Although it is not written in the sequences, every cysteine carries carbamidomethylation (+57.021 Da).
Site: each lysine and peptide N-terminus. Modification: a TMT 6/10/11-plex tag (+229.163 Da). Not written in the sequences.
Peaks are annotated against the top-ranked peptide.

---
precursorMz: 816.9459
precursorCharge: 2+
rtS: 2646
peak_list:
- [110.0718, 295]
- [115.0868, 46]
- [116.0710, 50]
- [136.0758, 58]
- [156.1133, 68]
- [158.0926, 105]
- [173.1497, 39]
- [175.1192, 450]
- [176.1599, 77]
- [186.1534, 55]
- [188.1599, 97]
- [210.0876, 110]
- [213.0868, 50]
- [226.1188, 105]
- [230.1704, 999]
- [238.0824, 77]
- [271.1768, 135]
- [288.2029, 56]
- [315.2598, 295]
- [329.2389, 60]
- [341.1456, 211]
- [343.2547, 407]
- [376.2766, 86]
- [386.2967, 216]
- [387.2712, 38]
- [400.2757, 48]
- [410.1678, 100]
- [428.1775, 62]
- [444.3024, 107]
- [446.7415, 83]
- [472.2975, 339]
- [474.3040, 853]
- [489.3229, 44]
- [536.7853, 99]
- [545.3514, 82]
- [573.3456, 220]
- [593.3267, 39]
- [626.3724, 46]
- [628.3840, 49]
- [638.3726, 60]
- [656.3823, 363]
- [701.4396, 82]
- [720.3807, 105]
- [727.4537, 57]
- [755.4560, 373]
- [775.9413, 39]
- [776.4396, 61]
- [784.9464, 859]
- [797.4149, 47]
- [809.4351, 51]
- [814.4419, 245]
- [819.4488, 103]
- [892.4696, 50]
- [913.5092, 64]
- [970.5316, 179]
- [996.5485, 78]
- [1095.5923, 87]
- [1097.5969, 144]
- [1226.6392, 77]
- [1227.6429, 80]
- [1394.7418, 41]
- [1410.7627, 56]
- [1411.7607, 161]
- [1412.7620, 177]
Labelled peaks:
ion	m/z
y_1	175.1192
y_2	288.2029
y_3	387.2712
y_4	474.3040
y_7	814.4419
y_8	913.5092
b_1	343.2547
b_2	472.2975
b_3	573.3456
b_4	720.3807
b_5	819.4488
y_1-NH3	158.0926
y_2-NH3	271.1768
y_7-NH3	797.4149
y_9-CH4SO	996.5485
y_10-CH4SO	1097.5969
y_11-CH4SO	1226.6392
b_4-CH4SO	656.3823
b_5-CH4SO	755.4560
b_8-CH4SO	1095.5923
a_1	315.2598
a_2	444.3024
a_3	545.3514
prec-CH4SO 2+	784.9464
int(PQD)	341.1456
int(PQDS)	428.1775
cleaved tag	230.1704
y_11-CH4SO isotope	1227.6429
Candidate peptides:
- LETM(ox)VPQDSVLR | near certain
Chemical formula: C67[13C]4H122N17[15N]O23S
Theoretical neutral mass: 1631.8755 Da
Error: +1.0 ppm
From protein: Transforming, acidic coiled-coil containing protein 2 (Tacc2, E9Q8T1)
Residues: 254-265
Observed mass: 1631.877 Da
Residues the ladder does not order: P6-D8

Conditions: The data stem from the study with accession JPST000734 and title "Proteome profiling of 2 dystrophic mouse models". The specimen is from Mus musculus. Sample details: strain: C57BL/6 background; material: tibialis anterior muscle; health: mixed: healthy and Duchenne muscular dystrophy models; time: 16 weeks of age; multiplexed genotypes: wild type, mdx, mdx52 (3 mice each); fraction: IEF fraction 32. Proteins were cut into peptides with trypsin. Fragmentation was carried out by HCD, with Q Exactive as the instrument.